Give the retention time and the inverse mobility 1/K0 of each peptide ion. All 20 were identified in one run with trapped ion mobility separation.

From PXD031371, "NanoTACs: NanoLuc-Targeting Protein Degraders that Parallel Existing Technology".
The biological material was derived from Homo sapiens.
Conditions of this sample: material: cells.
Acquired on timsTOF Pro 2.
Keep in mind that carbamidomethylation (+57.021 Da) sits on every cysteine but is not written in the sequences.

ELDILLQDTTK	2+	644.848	81.9	0.948
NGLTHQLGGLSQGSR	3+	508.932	46.3	0.766
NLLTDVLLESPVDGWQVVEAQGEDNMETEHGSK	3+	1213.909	112.0	1.105
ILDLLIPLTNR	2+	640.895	103.0	0.949
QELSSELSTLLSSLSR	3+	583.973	110.9	0.880
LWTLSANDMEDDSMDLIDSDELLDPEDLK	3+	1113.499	114.6	1.056
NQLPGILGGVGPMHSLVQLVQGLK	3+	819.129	112.7	0.949
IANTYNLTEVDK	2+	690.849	59.5	0.946
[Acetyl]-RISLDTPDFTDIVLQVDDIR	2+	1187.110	100.9	1.277
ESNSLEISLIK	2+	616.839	77.1	0.909
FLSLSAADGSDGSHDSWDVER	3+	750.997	82.5	0.896
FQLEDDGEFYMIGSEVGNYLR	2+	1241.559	111.1	1.261
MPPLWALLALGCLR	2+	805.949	103.8	1.040
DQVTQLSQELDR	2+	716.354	72.9	0.999
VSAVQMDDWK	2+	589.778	60.9	0.893
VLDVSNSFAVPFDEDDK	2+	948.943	94.9	1.117
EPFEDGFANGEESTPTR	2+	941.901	67.3	1.085
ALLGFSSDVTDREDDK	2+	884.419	70.0	1.103
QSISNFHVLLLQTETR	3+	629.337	86.2	0.837
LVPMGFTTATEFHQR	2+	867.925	75.0	1.137